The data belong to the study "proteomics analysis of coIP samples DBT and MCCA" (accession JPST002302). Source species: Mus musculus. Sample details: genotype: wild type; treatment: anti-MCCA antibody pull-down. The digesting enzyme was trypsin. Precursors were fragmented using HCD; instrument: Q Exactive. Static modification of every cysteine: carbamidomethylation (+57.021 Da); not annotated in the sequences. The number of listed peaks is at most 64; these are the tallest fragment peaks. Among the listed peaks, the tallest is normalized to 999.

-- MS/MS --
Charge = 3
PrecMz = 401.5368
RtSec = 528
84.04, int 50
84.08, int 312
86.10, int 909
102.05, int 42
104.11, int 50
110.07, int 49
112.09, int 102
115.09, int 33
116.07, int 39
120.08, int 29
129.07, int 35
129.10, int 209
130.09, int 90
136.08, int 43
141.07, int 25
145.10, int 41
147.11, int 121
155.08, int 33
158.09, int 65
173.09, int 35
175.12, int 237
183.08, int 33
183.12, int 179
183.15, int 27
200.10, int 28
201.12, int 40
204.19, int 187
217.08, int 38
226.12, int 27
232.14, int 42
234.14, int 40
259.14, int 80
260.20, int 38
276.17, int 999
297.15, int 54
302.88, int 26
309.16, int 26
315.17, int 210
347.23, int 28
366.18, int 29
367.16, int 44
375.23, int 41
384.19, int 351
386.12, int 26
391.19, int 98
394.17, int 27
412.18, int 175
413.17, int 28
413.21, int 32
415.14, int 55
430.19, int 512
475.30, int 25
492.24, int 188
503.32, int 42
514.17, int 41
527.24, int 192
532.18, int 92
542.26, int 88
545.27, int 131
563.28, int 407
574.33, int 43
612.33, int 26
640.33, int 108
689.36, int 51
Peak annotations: y1 at 175.12, y2 at 276.17, y3 at 391.19, y4 at 492.24, y5 at 563.28, b3 at 315.17, b4 at 430.19, b5 at 527.24, b6 at 640.33, y1-NH3 at 158.09, y2-NH3 at 259.14, y5-H2O at 545.27, b3-H2O at 297.15, b4-H2O at 412.18, b4-NH3 at 413.17, a6 at 612.33, internal AT-CO at 145.10, internal AT-H2O at 155.08, internal AT at 173.09, internal TD at 217.08, immonium E-H2O at 84.04, immonium K-NH3 at 84.08, immonium L/I at 86.10, immonium E at 102.05, immonium R-NH3 at 112.09
Candidate: KGEDPLATDTR
Reliability: confident
Calculated mass: 1201.5939 Da; Mass error: -4.4 ppm; Intensity explained: 68%; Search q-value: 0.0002; From protein: Titin (Ttn, A2ASS6); Observed mass: 1201.589 Da; Order not shown by the fragments: K1-E3